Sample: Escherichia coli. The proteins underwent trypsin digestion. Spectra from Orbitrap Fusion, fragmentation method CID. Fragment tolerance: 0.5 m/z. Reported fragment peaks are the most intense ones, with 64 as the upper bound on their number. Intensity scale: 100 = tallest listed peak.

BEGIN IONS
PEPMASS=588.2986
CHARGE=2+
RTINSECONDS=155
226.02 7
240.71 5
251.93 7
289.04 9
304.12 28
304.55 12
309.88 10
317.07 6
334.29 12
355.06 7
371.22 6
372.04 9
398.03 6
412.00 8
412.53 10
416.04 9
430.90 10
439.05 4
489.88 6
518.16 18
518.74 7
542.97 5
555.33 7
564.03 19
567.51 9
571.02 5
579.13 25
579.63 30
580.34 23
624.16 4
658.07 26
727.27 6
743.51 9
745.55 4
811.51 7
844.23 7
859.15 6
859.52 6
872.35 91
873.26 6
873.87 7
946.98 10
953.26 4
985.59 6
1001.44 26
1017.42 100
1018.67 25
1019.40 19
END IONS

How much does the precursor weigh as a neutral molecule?
1174.583 Da, the result of (m/z minus 1.00728) times 2.

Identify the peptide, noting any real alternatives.
(tmt)-SNSPQEER (0.99)

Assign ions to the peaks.
ion	m/z
y2	304.12
y5	658.07
y7	859.52
b1	317.07
b3	518.16
b5	743.51
b6	872.35
b7	1001.44
y3-NH3	416.04
y6-H2O	727.27
a1	289.04
p-H2O++	579.63
b6 isotope	873.26

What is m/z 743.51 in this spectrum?
m/z 743.51 = b5; the first 5 residues (SNSPQ), charge 1+.

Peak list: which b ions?
b1, b3, b5, b6 and b7.

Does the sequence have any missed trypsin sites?
No.

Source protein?
UPF0339 protein YegP (yegP, Q8X7I0), residues 48 to 55.